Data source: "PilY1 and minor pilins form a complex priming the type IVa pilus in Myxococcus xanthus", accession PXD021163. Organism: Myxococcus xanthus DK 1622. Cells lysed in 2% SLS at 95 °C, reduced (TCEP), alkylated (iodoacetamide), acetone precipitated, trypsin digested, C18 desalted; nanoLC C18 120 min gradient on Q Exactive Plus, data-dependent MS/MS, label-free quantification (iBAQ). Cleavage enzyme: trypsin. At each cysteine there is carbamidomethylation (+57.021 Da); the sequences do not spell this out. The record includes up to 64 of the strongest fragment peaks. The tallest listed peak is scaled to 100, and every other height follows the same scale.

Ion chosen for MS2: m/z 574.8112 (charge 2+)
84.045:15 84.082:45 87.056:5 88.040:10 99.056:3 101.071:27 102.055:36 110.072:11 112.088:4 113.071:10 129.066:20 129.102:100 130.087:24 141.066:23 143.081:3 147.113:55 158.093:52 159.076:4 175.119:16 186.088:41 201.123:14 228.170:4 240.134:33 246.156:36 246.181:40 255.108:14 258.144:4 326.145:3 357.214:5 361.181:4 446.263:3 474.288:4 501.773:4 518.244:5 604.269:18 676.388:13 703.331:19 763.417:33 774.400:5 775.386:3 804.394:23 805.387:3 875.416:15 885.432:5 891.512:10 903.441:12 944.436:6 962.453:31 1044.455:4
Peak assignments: Imm-E-18 84.05; Imm-K-17 84.08; a_2 101.07; Imm-E 102.06; b_2 129.07; y_1-18 129.10; y_1-17 130.09; y_1 147.11; y_2-18 228.17; y_2 246.18; y_3-18 357.21; y_8^2 446.26; y_4 474.29; y_9-18^2 501.77; y_6 676.39; y_7 763.42; b_8 774.40; b_9-18 885.43; y_8 891.51; b_9 903.44
Likeliest peptide: GAEKSTTVEVK
Certainty: 0.99
Chemical formula: C48H85N13O19 | Error: -0.5 ppm | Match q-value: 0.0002 | Source protein: Lipoprotein (MXAN_4900, Q1D2R6) | Protein positions: 87-97 | Neutral mass: 1147.608 Da